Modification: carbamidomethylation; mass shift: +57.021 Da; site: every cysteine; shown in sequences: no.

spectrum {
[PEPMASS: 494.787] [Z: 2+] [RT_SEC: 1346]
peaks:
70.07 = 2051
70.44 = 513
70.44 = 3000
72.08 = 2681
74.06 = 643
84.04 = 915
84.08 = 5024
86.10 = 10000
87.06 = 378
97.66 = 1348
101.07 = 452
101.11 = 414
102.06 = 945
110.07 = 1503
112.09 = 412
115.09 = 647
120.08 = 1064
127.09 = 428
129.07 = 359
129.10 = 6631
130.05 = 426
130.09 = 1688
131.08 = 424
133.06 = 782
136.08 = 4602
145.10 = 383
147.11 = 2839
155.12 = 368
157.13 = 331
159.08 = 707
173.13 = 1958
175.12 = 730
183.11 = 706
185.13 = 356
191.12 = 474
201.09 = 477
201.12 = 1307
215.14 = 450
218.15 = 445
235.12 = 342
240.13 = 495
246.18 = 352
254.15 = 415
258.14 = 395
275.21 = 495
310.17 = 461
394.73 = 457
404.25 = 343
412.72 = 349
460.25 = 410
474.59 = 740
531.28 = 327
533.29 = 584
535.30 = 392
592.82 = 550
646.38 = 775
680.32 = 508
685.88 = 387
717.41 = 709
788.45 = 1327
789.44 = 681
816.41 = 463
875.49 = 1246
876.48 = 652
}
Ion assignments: 84.04 -> imm(E-H2O); 84.08 -> imm(K-NH3); 86.10 -> imm(L/I); 101.11 -> imm(K); 102.06 -> imm(E); 129.10 -> y1-H2O+; 130.09 -> y1-NH3+; 147.11 -> y1+; 173.13 -> a2+; 183.11 -> b2-H2O+; 201.12 -> b2+; 254.15 -> b3-H2O+; 258.14 -> y4-H2O++; 275.21 -> y2+; 394.73 -> y7++; 404.25 -> y3+; 412.72 -> b8-H2O++; 533.29 -> y4+; 646.38 -> y5+; 717.41 -> y6+; 788.45 -> y7+; 875.49 -> y8+
First choice: LSAALQ[Deamidated]EKK
Conf.: very strong
PTMs: deamidation on Q6
Explained intensity: 54%
Backbone bonds with an ion: 8 of 8
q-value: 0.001
Measured neutral mass: 987.559 Da
Order not fixed by the main ion series: none

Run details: The sample: organism: Homo sapiens; material: dental calculus (archaeological). Digested with trypsin. Mass spectrometer: Q Exactive Plus. Fragmentation method: HCD.